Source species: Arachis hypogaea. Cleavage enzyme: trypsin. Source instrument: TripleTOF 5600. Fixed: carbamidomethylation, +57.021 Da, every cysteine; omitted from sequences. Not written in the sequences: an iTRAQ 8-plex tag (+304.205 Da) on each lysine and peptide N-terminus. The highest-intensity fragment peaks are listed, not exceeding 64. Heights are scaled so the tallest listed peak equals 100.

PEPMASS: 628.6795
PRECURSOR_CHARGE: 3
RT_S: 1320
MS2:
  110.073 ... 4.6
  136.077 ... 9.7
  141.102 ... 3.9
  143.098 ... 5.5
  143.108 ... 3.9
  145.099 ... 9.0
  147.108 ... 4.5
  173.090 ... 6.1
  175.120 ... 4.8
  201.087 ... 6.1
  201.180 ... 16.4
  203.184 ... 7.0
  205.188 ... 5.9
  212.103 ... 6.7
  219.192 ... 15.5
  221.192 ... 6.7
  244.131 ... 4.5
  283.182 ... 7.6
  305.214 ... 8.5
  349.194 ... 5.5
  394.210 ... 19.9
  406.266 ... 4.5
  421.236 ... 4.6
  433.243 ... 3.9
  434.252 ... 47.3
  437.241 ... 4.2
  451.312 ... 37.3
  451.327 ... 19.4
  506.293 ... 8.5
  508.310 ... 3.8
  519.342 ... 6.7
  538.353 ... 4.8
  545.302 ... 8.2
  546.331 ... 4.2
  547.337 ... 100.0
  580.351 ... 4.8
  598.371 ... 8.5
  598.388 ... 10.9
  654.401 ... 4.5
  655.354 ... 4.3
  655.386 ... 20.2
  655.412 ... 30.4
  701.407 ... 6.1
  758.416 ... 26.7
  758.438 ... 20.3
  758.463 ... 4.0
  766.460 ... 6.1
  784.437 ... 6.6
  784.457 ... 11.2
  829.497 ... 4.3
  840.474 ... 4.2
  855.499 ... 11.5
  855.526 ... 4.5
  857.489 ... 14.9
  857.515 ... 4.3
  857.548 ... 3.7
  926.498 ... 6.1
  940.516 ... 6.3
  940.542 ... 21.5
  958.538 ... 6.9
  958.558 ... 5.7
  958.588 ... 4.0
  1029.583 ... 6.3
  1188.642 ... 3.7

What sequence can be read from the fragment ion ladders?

From precursor m/z 628.6795 and charge 3+, the neutral mass comes to 1883.017 Da.

y ladder (C-terminus first), start = water + proton (19.018):
y1 451.312: +432.294 = K(+304.21)
y2 598.388: +147.076 = F
y3 655.412: +57.024 = G
y4 784.457: +129.045 = E
y5 855.499: +71.042 = A
Gap between the last y ion and the whole peptide (MH+): 1028.52 = residues not identified by this step

Beginning at a proton (1.007), read the b ions from the N-terminus:
b1 434.252: +433.245 = E with the terminal +304.21
b2 547.337: +113.085 = L/I
b4 701.407: +154.070 = a gap consistent with G + P
b5 758.438: +57.031 = G
b6 857.515: +99.077 = V
b7 958.558: +101.043 = T
b8 1029.583: +71.025 = A

Result: EL[154.070 Da]GVTAAEGFK, incomplete where a mass is shown. Each L may be isoleucine.

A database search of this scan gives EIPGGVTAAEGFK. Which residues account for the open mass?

The gap of 154.070 is PG, calculated 154.074.
Its calculated mass is 1883.061 Da, and the precursor gives 1883.017.

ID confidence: 0.99
Annotated peaks:
b2 547.337
b1 434.252
y1 451.312
y3 655.412
b7-H2O 940.542
b5 758.438
y5 855.499
y4 784.457
y2 598.388
int. TA-CO 145.099
tag ion 305.214
int. PGG 212.103
a2 519.342
b8 1029.583
b4 701.407
int. TA 173.090
y6 926.498
y4-H2O 766.460
int. AE 201.087
b7 958.558
a1 406.266
int. TAA 244.131
b6 857.515